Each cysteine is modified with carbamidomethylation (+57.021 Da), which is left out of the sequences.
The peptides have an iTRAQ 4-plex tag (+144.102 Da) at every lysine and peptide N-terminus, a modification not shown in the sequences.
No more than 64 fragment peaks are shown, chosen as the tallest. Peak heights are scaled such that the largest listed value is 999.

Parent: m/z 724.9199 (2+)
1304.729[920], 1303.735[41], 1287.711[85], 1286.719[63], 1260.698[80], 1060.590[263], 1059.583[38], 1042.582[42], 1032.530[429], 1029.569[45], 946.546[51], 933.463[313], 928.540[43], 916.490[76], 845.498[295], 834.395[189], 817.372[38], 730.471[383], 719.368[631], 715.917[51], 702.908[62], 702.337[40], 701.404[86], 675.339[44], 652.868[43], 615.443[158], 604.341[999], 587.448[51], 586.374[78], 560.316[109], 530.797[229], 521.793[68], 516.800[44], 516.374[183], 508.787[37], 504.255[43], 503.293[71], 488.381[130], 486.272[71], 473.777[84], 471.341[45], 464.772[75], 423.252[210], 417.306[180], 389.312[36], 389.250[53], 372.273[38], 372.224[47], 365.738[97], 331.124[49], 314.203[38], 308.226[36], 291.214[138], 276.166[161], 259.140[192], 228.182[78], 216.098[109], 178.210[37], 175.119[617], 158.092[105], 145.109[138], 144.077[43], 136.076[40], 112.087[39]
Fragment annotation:
R-NH3 immonium	112.087
cleaved tag	145.109
y1-NH3+	158.092
y1+	175.119
int(TN)	216.098
y2-NH3+	259.140
y2+	276.166
int(DTN)	331.124
y3-NH3+	372.224
y3+	389.250
a1+	389.312
b1+	417.306
b5++	423.252
b6-H2O++	464.772
b6++	473.777
y4-NH3+	486.272
a2+	488.381
y4+	503.293
b2+	516.374
b7-H2O++	521.793
b7++	530.797
a3+	587.448
y5+	604.341
b3+	615.443
y6-NH3+	702.337
precursor-H2O++	715.917
y6+	719.368
b4+	730.471
y7-NH3+	817.372
y7+	834.395
b5+	845.498
b6-H2O+	928.540
y8+	933.463
b6+	946.546
y9+	1032.530
b7-H2O+	1042.582
b7+	1060.590
Best candidate: KVVDDTNITR
Reliability: 0.99
Molecular formula: C56[13C]6H109N17[15N]2O20
Calculated monoisotopic mass: 1447.8238 Da
Error: +1.0 ppm
Intensity explained: 73%
Cleavages seen: 9 of 9
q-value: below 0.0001
Organism: Mus musculus
Measured neutral mass: 1447.825 Da

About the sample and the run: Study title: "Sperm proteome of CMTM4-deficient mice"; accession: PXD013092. Source organism: Mus musculus. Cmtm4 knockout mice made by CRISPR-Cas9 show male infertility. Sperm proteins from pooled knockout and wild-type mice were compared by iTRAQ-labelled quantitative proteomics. Digestion of the proteins employed trypsin. Acquisition was done on Q Exactive.